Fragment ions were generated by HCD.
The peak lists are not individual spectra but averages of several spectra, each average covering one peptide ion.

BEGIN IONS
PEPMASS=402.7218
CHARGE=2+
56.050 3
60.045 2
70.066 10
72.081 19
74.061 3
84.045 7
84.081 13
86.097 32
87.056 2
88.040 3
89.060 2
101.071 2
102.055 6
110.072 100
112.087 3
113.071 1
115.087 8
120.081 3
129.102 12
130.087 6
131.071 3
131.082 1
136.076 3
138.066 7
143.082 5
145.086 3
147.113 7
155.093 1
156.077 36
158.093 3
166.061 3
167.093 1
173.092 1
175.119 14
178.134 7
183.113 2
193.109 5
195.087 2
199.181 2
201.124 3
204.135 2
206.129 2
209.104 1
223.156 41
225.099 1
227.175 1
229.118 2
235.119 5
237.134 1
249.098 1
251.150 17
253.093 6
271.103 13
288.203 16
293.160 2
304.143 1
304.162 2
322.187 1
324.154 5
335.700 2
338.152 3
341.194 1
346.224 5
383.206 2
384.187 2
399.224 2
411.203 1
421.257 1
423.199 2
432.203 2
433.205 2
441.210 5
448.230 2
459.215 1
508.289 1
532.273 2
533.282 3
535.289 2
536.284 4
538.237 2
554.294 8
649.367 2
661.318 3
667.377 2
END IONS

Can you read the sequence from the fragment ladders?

With a charge of 2+, the precursor at m/z 402.7218 amounts to 803.429 Da as a neutral molecule.

The y-ion series, read from the C-terminus, with a start of 19.018 (water plus a proton):
y1 156.077: +137.059 = H
y2 271.103: +115.026 = D
y3 384.187: +113.084 = L/I
y4 441.210: +57.023 = G
y5 554.294: +113.084 = L/I
y6 667.377: +113.083 = L/I
The last y ion falls 137.06 short of MH+, which corresponds to H

b ions, from the N-terminus, starting at a proton (1.007):
b2 251.150: +250.143 = possibly H + L/I
b4 421.257: +170.107 = possibly A + V, or G + L/I
b6 649.367: +228.110 = possibly D + L/I, or E + V, or M + P
Spacing between the final b ion and MH+ minus water: 137.06 = H

The peptide HILGLDH is the match, with a theoretical mass of 803.429 Da. Caveat: nothing in these steps tells L from I.

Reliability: 99%
What each peak is: 86.097 is immonium L/I; 88.040 is immonium D; 110.072 is immonium H; 138.066 is y1-H2O; 156.077 is y1; 199.181 is internal IL-CO; 201.124 is internal LD-CO; 223.156 is a2; 227.175 is internal IL; 229.118 is internal LD; 251.150 is b2; 253.093 is y2-H2O; 271.103 is y2; 346.224 is b3-H2O; 384.187 is y3; 399.224 is internal LGLD; 421.257 is b4; 423.199 is y4-H2O; 441.210 is y4; 536.284 is y5-H2O; 554.294 is y5; 649.367 is b6; 667.377 is y6